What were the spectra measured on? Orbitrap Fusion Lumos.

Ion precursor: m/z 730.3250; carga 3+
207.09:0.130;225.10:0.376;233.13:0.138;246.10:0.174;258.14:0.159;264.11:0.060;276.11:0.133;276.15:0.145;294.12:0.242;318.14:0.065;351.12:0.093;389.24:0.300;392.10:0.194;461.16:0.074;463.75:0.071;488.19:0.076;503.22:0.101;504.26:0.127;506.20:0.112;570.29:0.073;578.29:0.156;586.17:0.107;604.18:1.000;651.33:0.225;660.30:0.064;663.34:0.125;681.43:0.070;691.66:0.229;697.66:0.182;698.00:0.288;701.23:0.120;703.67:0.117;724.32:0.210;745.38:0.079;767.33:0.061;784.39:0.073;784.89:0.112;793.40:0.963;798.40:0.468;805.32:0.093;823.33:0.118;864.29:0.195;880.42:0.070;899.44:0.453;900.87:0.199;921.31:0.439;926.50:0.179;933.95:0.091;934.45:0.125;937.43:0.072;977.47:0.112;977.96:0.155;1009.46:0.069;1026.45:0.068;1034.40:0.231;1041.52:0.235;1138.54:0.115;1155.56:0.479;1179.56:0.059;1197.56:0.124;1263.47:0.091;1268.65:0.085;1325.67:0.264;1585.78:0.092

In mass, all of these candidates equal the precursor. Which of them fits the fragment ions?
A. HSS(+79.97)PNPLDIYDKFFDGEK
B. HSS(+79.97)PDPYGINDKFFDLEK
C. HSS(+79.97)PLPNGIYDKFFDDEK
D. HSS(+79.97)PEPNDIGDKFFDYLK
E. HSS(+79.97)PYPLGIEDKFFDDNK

Candidate B. Tally of matched b and y ions: 7 for A, 28 for B, 7 for C, 4 for D and 4 for E.

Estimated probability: 0.98
Fragment assignments:
| m/z | ion |
|---|---|
| 276.15 | y2 |
| 389.24 | y3 |
| 504.26 | y4 |
| 651.33 | y5 |
| 798.40 | y6 |
| 926.50 | y7 |
| 463.75 | y7++ |
| 1041.52 | y8 |
| 1155.56 | y9 |
| 578.29 | y9++ |
| 1268.65 | y10 |
| 1325.67 | y11 |
| 663.34 | y11++ |
| 1585.78 | y13 |
| 793.40 | y13++ |
| 899.44 | y15++ |
| 1026.45 | y17++ |
| 225.10 | b2 |
| 392.10 | b3 |
| 604.18 | b5 |
| 701.23 | b6 |
| 351.12 | b6++ |
| 864.29 | b7 |
| 921.31 | b8 |
| 461.16 | b8++ |
| 1034.40 | b9 |
| 1263.47 | b11 |
| 900.87 | b15++ |
| 258.14 | y2-H2O |
| 1138.54 | y9-NH3 |
| 784.39 | y13-H2O++ |
| 784.89 | y13-NH3++ |
| 933.95 | y16-H3PO4++ |
| 977.47 | y17-H3PO4++ |
| 207.09 | b2-H2O |
| 294.12 | b3-H3PO4 |
| 506.20 | b5-H3PO4 |
| 586.17 | b5-H2O |
| 823.33 | b8-H3PO4 |
| 697.66 | prec-H3PO4+++ |
| 724.32 | prec-H2O+++ |
| 318.14 | int PYG |
| 660.30 | int PYGIND |
| 698.00 | prec-H3PO4+++ iso1 |
| 934.45 | y16-H3PO4++ iso1 |
| 977.96 | y17-H3PO4++ iso1 |